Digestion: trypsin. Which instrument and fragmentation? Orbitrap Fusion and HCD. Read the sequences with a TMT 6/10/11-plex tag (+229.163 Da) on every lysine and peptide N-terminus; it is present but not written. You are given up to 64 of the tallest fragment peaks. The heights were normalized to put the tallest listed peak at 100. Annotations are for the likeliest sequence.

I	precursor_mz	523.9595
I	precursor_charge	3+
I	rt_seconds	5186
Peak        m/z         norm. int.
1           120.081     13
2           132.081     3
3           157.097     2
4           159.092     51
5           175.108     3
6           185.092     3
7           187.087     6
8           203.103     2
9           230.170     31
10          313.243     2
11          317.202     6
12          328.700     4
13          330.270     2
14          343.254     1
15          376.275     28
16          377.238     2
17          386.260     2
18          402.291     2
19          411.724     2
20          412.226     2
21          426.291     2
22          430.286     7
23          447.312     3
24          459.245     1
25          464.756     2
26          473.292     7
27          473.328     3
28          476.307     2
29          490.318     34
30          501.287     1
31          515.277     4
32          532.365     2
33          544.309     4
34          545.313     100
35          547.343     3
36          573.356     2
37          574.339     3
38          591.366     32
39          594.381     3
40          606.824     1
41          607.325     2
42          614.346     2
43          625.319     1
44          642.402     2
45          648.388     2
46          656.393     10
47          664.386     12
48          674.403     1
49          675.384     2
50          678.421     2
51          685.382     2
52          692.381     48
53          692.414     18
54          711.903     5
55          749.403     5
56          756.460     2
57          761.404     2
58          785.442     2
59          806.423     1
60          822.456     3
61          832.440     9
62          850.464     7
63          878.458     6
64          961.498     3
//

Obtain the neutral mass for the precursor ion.
Take the m/z, subtract 1.00728, multiply what remains by 3, and you get 1568.857 Da.

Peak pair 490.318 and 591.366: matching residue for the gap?
A gap of 101.048 fits threonine (T), residue mass 101.048.

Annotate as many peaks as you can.
376.275: y1 +K, 490.318: y2 +N, 591.366: y3 +T, 692.414: y4 +T, 317.202: b1 +S, 430.286: b2 +L, 545.313: b3 +D, 692.381: b4 +F, 878.458: b5 +W, 473.292: y2-NH3, 573.356: y3-H2O, 574.339: y3-NH3, 674.403: y4-H2O, 675.384: y4-NH3, 961.498: b6-H2O, 402.291: a2, 664.386: a4, 850.464: a5, 785.442: parent^2, 175.108: internal TT-CO, 185.092: internal TT-H2O, 203.103: internal TT, 120.081: F immonium, 159.092: W immonium, 230.170: tag ion

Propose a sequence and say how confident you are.
SLDFWTTNK
Match probability: 99%

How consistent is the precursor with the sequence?
Using the theoretical m/z of 523.9608, one obtains an error of -2.4 ppm.